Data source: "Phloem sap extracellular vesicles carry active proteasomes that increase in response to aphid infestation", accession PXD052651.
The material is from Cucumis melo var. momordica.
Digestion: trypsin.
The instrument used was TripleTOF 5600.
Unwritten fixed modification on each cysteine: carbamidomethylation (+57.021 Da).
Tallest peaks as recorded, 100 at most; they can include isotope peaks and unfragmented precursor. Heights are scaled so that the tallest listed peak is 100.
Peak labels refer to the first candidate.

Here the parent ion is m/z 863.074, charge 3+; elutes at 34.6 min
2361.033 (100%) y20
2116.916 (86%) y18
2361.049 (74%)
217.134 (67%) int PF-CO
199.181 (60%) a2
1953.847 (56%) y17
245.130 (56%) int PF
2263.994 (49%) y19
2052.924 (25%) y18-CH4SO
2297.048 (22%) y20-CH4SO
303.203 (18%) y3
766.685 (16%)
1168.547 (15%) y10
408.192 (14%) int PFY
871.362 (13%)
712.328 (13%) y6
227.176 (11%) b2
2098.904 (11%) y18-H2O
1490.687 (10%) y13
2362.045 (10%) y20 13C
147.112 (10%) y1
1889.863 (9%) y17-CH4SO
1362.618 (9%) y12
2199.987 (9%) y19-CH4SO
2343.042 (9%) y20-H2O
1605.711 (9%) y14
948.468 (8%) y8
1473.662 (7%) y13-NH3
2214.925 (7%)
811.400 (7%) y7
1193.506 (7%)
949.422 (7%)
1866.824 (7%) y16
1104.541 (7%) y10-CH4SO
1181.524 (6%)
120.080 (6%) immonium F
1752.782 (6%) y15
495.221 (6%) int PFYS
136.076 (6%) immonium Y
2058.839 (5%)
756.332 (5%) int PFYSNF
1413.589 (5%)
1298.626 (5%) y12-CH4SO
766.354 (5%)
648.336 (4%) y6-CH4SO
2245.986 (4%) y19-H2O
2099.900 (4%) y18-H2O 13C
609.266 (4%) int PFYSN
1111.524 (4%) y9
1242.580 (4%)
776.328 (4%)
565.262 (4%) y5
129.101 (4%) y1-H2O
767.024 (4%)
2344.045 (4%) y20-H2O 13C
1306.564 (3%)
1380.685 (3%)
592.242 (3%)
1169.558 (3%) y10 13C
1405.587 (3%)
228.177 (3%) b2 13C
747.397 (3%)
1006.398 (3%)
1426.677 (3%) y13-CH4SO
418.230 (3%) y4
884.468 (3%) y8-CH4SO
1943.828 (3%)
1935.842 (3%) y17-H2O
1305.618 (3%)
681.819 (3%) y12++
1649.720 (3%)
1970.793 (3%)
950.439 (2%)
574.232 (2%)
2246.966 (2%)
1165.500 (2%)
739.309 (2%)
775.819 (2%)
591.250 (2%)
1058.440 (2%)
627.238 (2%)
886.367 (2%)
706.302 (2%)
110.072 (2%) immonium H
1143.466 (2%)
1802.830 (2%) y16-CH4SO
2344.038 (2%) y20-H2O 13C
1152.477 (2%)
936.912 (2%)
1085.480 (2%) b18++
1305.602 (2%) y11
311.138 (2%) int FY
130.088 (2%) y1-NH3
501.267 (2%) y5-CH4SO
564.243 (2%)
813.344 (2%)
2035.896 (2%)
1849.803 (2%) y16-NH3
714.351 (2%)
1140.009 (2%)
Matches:
#1 LIPFYSNFDQGHGYHVFM[Oxidation]DGVK (99%)
PTMs: oxidation on M18 | Elemental formula: C121H167N29O33S | Monoisotopic mass: 2586.2002 Da | Intensity explained: 78% | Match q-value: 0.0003 | Stretches of unproven order: G20-V21